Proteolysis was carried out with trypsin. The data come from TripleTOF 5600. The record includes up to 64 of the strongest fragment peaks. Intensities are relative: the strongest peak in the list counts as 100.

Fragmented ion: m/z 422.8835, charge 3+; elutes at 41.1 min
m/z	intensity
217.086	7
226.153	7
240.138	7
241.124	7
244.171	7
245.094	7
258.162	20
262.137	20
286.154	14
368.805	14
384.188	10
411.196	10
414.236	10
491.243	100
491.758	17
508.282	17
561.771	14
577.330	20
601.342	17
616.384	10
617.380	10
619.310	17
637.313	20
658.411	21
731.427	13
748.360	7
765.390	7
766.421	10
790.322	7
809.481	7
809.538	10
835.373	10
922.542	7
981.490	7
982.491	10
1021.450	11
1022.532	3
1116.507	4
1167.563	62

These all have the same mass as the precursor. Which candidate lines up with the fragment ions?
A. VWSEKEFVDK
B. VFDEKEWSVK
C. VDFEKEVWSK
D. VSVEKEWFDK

A, namely VWSEKEFVDK. Matched ions (b and y): 7 for A, 4 for B, 3 for C and 3 for D.

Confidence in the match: very high, 99%
Fragment assignments: a2 = 258.162, y2 = 262.137, b2 = 286.154, y8²⁺ = 491.243, y4 = 508.282, y5-H2O = 619.310, y5 = 637.313, y8 = 981.490, y9 = 1167.563